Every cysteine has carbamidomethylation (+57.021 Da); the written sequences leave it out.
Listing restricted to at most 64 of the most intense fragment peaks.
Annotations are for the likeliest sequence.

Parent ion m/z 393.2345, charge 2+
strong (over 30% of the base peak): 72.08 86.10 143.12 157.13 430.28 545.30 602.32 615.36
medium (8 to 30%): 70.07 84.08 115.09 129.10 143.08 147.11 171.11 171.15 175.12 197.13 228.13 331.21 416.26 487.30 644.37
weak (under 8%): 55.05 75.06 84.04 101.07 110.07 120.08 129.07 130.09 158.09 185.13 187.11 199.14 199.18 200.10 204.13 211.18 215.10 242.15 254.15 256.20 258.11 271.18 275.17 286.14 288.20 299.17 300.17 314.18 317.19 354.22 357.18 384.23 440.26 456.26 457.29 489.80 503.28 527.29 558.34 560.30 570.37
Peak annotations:
- 72.08: V immonium
- 86.10: L/I immonium
- 101.07: internal-GA-CO
- 115.09: internal-AA-CO
- 129.07: internal-GA
- 143.08: internal-AA
- 143.12: a2
- 158.09: y1-NH3
- 171.11: b2
- 175.12: y1
- 200.10: internal-GAA
- 228.13: b3
- 242.15: internal-IGA
- 271.18: a4
- 299.17: b4
- 300.17: y3-NH3
- 317.19: y3
- 384.23: precursor-H2O++
- 416.26: y4
- 487.30: y5
- 558.34: y6
- 615.36: y7
Possible identities:
- GIGAAVAAR: 99%
Modified residues: none | Share of listed intensity explained: 54% | Bond coverage: 6 of 8 | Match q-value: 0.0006 | Source protein: 3-oxoacyl-[acyl-carrier-protein] reductase (RAM_15980, A0A9R0U8E4) | Protein positions: 17-25 | Taxon: Amycolatopsis mediterranei | Precursor neutral mass: 784.454 Da

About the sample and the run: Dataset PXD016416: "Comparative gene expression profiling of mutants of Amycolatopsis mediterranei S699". The sample was prepared from Amycolatopsis mediterranei S699. Recorded for this sample: material: cells. Protease for the digest: trypsin. Analysis was carried out on Q Exactive.